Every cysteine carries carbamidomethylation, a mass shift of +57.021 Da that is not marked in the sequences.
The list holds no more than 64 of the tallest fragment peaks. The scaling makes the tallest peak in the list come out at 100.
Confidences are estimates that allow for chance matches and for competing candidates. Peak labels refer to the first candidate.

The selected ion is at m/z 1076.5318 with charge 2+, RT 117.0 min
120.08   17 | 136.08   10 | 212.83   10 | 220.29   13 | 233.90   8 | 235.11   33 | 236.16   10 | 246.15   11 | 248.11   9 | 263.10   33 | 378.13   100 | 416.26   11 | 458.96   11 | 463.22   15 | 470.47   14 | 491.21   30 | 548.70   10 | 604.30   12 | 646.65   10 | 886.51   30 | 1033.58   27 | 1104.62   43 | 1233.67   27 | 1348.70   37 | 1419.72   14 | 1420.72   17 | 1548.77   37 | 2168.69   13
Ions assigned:
ion	m/z
imm F	120.08
a2+	235.11
y2+	246.15
b2+	263.10
b3+	378.13
y4+	416.26
a4+	463.22
b4+	491.21
b5+	604.30
y9+	886.51
y10+	1033.58
y11+	1104.62
y12+	1233.67
y13+	1348.70
y14+	1419.72
y14+ isotope	1420.72
y15+	1548.77
Best hit: DFDLIEAN[+0.9840]EAFAAQSIAVAR
Match confidence: 0.98
Precursor error: +0.3 ppm
Intensity explained: 81%
Observed mass: 2151.049 Da
Order not shown by the fragments: D1-F2, A12-I16, A17-V18, A19-R20

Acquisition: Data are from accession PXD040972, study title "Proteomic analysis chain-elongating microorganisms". Experimental condition: organism: Clostridium kluyveri-dominated enrichment culture; material: cell pellet; medium: mineral medium. For digestion, trypsin was used. Acquired on Q Exactive with HCD.